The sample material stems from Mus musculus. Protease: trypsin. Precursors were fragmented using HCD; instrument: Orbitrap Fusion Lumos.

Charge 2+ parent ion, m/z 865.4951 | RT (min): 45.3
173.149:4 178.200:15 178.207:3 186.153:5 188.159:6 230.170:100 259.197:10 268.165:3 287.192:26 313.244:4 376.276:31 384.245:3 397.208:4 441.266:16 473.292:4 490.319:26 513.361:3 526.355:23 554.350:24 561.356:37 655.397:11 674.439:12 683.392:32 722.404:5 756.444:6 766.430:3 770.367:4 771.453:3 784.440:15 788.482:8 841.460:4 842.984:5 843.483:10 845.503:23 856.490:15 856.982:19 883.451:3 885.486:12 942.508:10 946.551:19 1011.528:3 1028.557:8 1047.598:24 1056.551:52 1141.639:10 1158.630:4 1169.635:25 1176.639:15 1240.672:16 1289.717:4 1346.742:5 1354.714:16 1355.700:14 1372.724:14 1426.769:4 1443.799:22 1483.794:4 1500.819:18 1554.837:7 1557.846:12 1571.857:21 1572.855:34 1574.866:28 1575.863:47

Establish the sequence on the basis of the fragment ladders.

The precursor at m/z 865.4951, charge 2+, has a neutral mass of 1728.976 Da.

y ladder (C-terminus first), start = water + proton (19.018):
y1 376.276: +357.258 = K(+229.16)
y2 490.319: +114.043 = N
y3 561.356: +71.037 = A
y4 674.439: +113.083 = L/I
y5 788.482: +114.043 = N
y6 845.503: +57.021 = G
y7 946.551: +101.048 = T
y8 1047.598: +101.047 = T
y9 1176.639: +129.041 = E
y10 1289.717: +113.078 = L/I
y11 1346.742: +57.025 = G
y12 1443.799: +97.057 = P
Between the last y ion and the whole peptide (MH+): 286.18 = G with the terminal +229.16

Stepping through the b ions from the N-terminus, beginning from a proton (1.007):
b1 287.192: +286.185 = G with the terminal +229.16
b2 384.245: +97.053 = P
b3 441.266: +57.021 = G
b4 554.350: +113.084 = L/I
b5 683.392: +129.042 = E
b6 784.440: +101.048 = T
b7 885.486: +101.046 = T
b8 942.508: +57.022 = G
b9 1056.551: +114.043 = N
b10 1169.635: +113.084 = L/I
b11 1240.672: +71.037 = A
b12 1354.714: +114.042 = N
Remainder from the last b ion to MH+ minus water: 357.26 = K(+229.16)

The matched sequence, (tmt)-GPGLETTGNIANK(tmt), has a theoretical mass of 1728.978 Da. Telling L from I takes more than these masses.

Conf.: very strong
Assigned peaks:
intact tag	230.170
a1	259.197
int. PGL	268.165
b1	287.192
y1	376.276
b2	384.245
int. PGLE	397.208
b3	441.266
y2-NH3	473.292
y2	490.319
a4	526.355
b4	554.350
y3	561.356
a5	655.397
y4	674.439
b5	683.392
y12(2+)	722.404
a6	756.444
b6-H2O	766.430
y5-NH3	771.453
b6	784.440
y5	788.482
y6	845.503
parent-H2O(2+)	856.490
parent-NH3(2+)	856.982
b7	885.486
b8	942.508
y7	946.551
a9	1028.557
y8	1047.598
b9	1056.551
a10	1141.639
y9-H2O	1158.630
b10	1169.635
y9	1176.639
b11	1240.672
y10	1289.717
y11	1346.742
b12	1354.714
y12-NH3	1426.769
y12	1443.799